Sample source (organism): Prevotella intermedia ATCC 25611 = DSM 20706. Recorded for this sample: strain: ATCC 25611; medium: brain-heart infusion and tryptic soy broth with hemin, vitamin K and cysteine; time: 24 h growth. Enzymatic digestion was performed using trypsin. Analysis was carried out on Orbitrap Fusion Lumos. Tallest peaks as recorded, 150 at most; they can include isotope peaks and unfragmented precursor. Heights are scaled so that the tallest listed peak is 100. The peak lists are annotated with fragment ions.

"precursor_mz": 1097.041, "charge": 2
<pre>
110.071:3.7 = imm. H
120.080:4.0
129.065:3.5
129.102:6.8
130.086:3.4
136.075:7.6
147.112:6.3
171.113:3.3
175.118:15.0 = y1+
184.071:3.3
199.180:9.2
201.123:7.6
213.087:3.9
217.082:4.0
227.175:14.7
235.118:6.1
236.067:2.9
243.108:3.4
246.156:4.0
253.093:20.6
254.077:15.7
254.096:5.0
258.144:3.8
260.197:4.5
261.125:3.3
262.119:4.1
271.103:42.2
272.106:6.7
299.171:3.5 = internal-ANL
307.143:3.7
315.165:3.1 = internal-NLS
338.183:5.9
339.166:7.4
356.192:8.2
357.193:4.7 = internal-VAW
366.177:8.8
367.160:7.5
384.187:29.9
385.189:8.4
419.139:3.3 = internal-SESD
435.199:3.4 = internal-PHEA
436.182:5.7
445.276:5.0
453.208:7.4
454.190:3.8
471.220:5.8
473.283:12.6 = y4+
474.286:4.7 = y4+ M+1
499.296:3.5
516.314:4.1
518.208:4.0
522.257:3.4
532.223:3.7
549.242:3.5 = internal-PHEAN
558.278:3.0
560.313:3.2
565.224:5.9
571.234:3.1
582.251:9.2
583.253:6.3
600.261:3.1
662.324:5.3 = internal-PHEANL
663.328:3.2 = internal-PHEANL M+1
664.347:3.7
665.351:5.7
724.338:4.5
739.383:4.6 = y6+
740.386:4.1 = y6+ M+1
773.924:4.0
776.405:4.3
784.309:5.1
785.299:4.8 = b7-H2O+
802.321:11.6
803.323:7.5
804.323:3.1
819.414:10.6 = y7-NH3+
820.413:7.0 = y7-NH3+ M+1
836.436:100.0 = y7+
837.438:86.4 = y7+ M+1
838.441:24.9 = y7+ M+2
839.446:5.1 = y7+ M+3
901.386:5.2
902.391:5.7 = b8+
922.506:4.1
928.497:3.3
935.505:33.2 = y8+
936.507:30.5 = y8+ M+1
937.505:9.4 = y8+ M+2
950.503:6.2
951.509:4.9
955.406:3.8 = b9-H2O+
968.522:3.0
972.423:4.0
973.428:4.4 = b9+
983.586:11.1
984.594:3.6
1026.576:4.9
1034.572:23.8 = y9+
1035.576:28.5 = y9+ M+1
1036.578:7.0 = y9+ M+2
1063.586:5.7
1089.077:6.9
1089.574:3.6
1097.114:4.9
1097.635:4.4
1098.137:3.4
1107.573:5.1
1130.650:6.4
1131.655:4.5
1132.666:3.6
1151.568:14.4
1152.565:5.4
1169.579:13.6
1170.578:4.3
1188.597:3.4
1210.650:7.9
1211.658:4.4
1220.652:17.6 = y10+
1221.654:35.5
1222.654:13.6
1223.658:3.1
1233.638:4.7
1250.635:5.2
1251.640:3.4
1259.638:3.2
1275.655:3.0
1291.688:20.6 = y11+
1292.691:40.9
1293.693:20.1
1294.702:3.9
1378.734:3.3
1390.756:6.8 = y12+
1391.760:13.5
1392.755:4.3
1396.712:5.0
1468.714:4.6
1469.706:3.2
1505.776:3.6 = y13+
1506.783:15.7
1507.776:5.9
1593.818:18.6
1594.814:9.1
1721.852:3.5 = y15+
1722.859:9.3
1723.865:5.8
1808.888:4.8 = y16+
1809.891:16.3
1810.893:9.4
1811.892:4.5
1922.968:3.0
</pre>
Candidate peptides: {"[Carbamyl]-NNLSESDVAWVVPHEANLR": "85%"}
Modifications: carbamylation on the N-terminus | Elemental formula: C94H145N29O32 | Calculated mass: 2192.0610 Da | Share of listed intensity explained: 38% | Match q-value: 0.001 | From protein: Beta-ketoacyl-[acyl-carrier-protein] synthase III (fabH, A0A2A6EH02) | Taxon: Prevotella intermedia | Observed mass: 2192.067 Da | Stretches of unproven order: N1-L3, E5-S6, H14-E15, A16-L18